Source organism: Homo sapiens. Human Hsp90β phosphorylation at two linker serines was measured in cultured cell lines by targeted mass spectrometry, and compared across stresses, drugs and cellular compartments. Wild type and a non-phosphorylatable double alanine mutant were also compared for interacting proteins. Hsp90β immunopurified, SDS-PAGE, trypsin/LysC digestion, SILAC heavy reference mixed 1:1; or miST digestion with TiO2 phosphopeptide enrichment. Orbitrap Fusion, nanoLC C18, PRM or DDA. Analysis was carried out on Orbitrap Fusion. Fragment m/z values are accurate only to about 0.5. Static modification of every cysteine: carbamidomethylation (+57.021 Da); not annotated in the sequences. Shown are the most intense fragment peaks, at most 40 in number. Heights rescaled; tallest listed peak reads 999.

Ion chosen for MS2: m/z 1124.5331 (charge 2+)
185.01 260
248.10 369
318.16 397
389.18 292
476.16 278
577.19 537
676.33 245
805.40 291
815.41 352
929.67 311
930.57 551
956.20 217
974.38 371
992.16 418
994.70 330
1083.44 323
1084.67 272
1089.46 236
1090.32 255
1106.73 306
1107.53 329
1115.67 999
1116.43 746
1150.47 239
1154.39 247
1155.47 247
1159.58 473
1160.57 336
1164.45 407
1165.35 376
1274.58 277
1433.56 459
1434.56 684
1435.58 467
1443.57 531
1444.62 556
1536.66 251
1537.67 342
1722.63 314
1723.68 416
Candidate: EMEK(+8.01)GEFDDK(+8.01)EAFVTSAYK(+8.01) - confident
Modified residues: a heavy SILAC label on K4, a heavy SILAC label on K10 and a heavy SILAC label on K19 | Elemental formula: C80[13C]18H146N16[15N]6O35S | Calculated mass: 2247.0468 Da | Protein: Nuclear speckle splicing regulatory protein 1 (NSRP1, Q9H0G5) | Residues: 131-149 | Taxon: Homo sapiens | Precursor neutral mass: 2247.052 Da | Residues the ladder does not order: E1-M2, E3-K4, G5-E6, F7-D8, K10-F13, Y18-K19
Peak annotations:
y2: 318.16
y3: 389.18
y4: 476.16
y5: 577.19
y6: 676.33
y7-H2O: 805.40
b8-H2O: 956.20
b8: 974.38
y17²⁺: 994.70
b9: 1089.46
prec-H2O²⁺: 1115.67
y10: 1159.58
y10 13C: 1160.57
y11: 1274.58
y13: 1536.66
y15: 1722.63
y15 13C: 1723.68